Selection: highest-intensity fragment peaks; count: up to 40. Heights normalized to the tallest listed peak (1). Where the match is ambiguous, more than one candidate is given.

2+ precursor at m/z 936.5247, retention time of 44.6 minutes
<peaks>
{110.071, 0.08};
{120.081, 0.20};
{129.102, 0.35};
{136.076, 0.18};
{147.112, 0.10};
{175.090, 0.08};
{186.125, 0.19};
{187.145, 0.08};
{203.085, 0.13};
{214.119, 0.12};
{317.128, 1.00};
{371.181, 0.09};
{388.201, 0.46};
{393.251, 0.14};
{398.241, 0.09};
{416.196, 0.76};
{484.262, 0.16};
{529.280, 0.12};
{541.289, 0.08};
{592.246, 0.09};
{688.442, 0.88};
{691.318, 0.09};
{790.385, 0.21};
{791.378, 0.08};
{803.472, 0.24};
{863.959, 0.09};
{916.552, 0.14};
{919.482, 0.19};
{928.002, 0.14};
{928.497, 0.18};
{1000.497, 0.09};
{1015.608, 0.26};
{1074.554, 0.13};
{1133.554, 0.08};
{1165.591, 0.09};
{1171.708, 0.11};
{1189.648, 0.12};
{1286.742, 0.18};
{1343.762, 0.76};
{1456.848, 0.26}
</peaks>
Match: AMNVIGN(deam)GVVIDPVVFVK (prob. 0.99)
Calculated monoisotopic mass: 1871.0227 Da
Precursor mass error: +6.5 ppm
Bond coverage: 12 of 17
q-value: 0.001
Species: Cellulophaga lytica
Measured neutral mass: 1871.035 Da
Residues whose order the peaks leave open: A1-M2, G8-V9, P13-V15, F16-V17
Peak labels: F immonium 120.081, y1-18 129.102, y1 147.112, a2 175.090, NV-28 internal 186.125, b2 203.085, NV internal 214.119, b3 317.128, a4 388.201, y3 393.251, b4 416.196, b5 529.280, y6 688.442, y7 803.472, y8 916.552, precursor-17^2+ 928.002, precursor-17^2+ isotope 928.497, y9 1015.608, y11 1171.708, y12 1286.742, y13 1343.762, y14 1456.848

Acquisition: Species listed for the study: Cellulophaga lytica and Pseudosulfitobacter pseudonitzschiae. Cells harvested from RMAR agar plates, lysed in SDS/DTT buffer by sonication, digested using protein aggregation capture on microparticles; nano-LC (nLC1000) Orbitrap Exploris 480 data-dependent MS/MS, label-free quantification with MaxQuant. Protease: trypsin. Run on Orbitrap Exploris 480, fragmented with HCD.